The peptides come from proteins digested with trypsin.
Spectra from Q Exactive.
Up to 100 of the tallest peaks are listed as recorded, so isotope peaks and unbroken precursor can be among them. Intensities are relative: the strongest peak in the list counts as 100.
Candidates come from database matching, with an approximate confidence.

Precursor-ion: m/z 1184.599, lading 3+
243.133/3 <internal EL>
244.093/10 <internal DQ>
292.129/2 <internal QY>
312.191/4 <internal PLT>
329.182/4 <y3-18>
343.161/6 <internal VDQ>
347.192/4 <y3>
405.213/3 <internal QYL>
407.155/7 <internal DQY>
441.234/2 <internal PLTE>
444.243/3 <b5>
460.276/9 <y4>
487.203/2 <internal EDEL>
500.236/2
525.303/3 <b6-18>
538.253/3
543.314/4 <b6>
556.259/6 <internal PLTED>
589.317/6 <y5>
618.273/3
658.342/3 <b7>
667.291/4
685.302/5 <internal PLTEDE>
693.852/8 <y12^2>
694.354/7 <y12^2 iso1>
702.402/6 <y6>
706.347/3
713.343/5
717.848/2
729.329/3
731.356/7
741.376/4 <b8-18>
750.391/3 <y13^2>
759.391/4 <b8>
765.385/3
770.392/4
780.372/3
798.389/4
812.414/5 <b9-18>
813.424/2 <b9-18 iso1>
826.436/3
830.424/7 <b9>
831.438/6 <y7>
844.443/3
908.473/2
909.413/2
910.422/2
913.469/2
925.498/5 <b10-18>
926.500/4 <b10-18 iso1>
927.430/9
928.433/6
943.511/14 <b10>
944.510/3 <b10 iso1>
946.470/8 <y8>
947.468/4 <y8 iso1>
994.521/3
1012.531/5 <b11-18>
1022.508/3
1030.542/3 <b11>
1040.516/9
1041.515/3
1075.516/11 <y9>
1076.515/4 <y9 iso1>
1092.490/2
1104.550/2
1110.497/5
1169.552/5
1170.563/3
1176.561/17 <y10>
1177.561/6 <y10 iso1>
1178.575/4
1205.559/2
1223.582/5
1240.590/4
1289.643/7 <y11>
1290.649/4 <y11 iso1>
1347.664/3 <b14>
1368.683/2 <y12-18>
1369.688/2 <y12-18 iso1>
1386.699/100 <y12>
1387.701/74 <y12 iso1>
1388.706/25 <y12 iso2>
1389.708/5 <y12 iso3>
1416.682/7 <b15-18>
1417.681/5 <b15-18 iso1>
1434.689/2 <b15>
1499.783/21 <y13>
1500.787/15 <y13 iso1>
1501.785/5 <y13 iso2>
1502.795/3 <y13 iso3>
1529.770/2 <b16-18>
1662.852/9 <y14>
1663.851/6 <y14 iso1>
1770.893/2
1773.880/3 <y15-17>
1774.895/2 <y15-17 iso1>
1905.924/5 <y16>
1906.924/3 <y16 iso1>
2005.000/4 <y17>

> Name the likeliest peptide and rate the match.
LVSSGVDTALSTSESLVDQYLPLTEDELELEAK
Reliability: 99%